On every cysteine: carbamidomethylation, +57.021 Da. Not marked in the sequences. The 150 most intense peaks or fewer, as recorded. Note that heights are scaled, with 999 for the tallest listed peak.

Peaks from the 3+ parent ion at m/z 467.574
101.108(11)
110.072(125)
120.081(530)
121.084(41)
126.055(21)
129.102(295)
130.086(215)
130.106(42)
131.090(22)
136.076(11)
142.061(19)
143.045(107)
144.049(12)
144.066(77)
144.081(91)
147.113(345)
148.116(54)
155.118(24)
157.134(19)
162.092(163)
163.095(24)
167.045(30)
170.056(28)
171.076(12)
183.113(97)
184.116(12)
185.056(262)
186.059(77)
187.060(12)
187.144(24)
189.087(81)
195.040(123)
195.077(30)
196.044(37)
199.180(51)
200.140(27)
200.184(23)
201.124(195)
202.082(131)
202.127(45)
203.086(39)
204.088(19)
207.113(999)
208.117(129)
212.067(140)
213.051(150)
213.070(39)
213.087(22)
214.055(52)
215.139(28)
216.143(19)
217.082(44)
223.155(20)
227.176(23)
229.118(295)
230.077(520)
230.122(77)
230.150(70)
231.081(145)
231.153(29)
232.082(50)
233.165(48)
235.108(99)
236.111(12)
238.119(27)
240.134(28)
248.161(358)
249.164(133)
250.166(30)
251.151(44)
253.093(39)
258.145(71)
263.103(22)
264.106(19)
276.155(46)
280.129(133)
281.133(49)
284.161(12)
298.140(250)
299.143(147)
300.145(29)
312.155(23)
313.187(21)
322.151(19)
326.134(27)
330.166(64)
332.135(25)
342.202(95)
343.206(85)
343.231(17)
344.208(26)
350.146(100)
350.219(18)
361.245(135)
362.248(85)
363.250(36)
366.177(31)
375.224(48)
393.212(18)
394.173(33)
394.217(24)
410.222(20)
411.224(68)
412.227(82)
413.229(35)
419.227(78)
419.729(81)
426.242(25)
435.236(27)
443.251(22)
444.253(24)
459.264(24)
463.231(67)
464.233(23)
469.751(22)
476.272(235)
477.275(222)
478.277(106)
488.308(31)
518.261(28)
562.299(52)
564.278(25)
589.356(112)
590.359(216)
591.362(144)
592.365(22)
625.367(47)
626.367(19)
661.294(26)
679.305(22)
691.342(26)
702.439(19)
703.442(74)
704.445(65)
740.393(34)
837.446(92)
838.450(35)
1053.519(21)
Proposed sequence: SFLDTPDHLVEK
Confidence: 99%
Other possibilities: -
Chemical formula: C63H97N15O21
Calculated mass: 1399.6983 Da
Share of listed intensity explained: 37%
Backbone bonds with an ion: 10 of 11
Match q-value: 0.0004
Source protein: Short chain dehydrogenase/reductase family 16C, member 6 (Sdr16c6, D3ZN35)
Residues: 129-140
Interpreted peaks: 101.108 -> imm. K, 110.072 -> imm. H, 120.081 -> imm. F, 121.084 -> imm. F 13C, 129.102 -> y1-H2O, 130.086 -> y1-NH3, 130.106 -> y1-H2O 13C, 131.090 -> y1-NH3 13C, 147.113 -> y1, 148.116 -> y1 13C, 207.113 -> a2, 208.117 -> a2 13C, 235.108 -> b2, 236.111 -> b2 13C, 258.145 -> y2-H2O, 276.155 -> y2, 312.155 -> int LDT-H2O, 313.187 -> y5²⁺, 330.166 -> int LDT, 342.202 -> int LVE, 350.146 -> int PDH, 350.219 -> int HLV, 366.177 -> int DHL, 375.224 -> y3, 410.222 -> y7-H2O²⁺, 419.227 -> y7²⁺, 419.729 -> y7²⁺ 13C, 463.231 -> int PDHL, 464.233 -> int PDHL 13C, 469.751 -> y8²⁺, 488.308 -> y4, 518.261 -> y9-H2O²⁺, 562.299 -> int PDHLV, 625.367 -> y5, 626.367 -> y5 13C, 691.342 -> int PDHLVE, 740.393 -> y6, 837.446 -> y7, 838.450 -> y7 13C, 1053.519 -> y9

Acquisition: Sample origin: Rattus norvegicus. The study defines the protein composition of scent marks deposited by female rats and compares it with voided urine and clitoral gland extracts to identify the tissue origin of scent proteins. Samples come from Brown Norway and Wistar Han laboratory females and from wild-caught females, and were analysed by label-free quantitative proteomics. Sample conditions: method: nanoLC-MS/MS, data-dependent acquisition, label-free. The protease used was trypsin.